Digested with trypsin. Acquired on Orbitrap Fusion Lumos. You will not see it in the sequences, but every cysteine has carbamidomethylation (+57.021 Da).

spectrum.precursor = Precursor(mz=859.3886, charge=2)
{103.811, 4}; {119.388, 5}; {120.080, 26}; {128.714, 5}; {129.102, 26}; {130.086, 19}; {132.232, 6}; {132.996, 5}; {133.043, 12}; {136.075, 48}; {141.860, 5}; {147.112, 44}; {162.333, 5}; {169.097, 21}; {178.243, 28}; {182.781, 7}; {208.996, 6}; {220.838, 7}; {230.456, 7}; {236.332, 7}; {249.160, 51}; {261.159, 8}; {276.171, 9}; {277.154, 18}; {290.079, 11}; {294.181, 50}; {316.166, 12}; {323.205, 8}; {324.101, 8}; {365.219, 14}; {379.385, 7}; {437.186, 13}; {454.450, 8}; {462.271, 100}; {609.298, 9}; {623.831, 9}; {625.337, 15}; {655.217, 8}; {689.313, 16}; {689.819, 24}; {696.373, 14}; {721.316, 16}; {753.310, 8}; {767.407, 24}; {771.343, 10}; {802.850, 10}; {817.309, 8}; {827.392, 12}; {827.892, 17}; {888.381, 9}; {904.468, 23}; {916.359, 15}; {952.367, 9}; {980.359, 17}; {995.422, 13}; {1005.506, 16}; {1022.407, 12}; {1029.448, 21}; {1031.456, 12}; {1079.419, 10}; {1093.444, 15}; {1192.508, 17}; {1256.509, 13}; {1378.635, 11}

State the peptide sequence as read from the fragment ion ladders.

The precursor sits at m/z 859.3886 with charge 2+, so the neutral mass is 1716.763 Da.

y ions: C-terminus first, starting mass water plus a proton (19.018):
y1 147.112: +128.094 = K
y2 294.181: +147.069 = F
y3 365.219: +71.038 = A
y4 462.271: +97.052 = P
y5 625.337: +163.066 = Y
y6 696.373: +71.036 = A
y7 767.407: +71.034 = A
y8 904.468: +137.061 = H
y9 1005.506: +101.038 = T
From the end of the y ladder to the whole peptide (MH+): 712.26 = an unassigned stretch

The b-ion series, read from the N-terminus, with a start of 1.007 (one proton):
b2 277.154: +276.147 = a gap consistent with L/I + Y
b3 437.186: +160.032 = C(+57.02)
b ion 1022.407: +585.221 = an unassigned stretch
b ion 1093.444: +71.037 = A
b ion 1256.509: +163.065 = Y

Across the two ladders, b 437.186 to the complement of y 1005.506: 276.09 = a gap consistent with E + M(+15.99)

These steps get as far as (276.147 Da)C(276.09 Da)THAAYPAFK, leaving the gaps open.

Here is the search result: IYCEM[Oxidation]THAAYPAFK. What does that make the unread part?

IY weighs 276.147, for the gap of 276.147.
EM[Oxidation] weighs 276.078, for the gap of 276.09.
Calculated mass 1716.764 Da; observed 1716.763 Da.

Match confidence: 99%
Fragment matches: imm F at 120.080 | y1-H2O at 129.102 | y1-NH3 at 130.086 | imm C(cam) at 133.043 | imm Y at 136.075 | y1 at 147.112 | int PA at 169.097 | a2 at 249.160 | y2-H2O at 276.171 | b2 at 277.154 | int CE at 290.079 | y2 at 294.181 | int PAF at 316.166 | int YC at 324.101 | y3 at 365.219 | b3 at 437.186 | y4 at 462.271 | y5 at 625.337 | y12-CH4SO^2 at 689.313 | y12-CH4SO^2 M+1 at 689.819 | y6 at 696.373 | y12^2 at 721.316 | y7 at 767.407 | y13^2 at 802.850 | precursor-CH4SO^2 at 827.392 | precursor-CH4SO^2 M+1 at 827.892 | y8 at 904.468 | y9 at 1005.506 | b8 at 1022.407 | b9-CH4SO at 1029.448 | b9 at 1093.444 | b10-CH4SO at 1192.508 | b10 at 1256.509